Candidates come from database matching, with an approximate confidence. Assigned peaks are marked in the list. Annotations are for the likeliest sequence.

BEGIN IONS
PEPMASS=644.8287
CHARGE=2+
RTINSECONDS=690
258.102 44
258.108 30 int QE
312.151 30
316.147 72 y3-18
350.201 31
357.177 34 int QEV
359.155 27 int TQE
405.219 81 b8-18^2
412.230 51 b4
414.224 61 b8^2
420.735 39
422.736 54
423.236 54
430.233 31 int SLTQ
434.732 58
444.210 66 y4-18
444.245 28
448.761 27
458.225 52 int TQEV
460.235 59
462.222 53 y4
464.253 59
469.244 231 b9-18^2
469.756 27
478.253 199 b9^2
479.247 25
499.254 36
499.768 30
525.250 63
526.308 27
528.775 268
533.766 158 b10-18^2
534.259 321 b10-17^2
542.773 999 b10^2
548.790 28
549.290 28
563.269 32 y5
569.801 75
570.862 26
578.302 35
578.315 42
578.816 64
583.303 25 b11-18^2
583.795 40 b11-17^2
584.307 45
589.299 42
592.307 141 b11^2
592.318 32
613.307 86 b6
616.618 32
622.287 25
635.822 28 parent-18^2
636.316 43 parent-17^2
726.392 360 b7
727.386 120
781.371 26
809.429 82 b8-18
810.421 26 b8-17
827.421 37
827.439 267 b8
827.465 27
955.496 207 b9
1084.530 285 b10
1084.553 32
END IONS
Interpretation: SPARNSLTQEVS
Conf.: near certain
Chemical formula: C52H89N17O21
Precursor mass error: +0.7 ppm
Source protein: Complement component receptor 1-like protein (Cr1l, Q64735)
Measured neutral mass: 1287.643 Da
Stretches of unproven order: S1-R4, N5-S6

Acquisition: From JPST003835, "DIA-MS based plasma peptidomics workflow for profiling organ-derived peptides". In terms of species, the sample is from Mus musculus. Sample conditions: material: kidney; extract: endogenous peptide extract. The spectra come from peptides that were not subjected to protease digestion. Measured on timsTOF HT.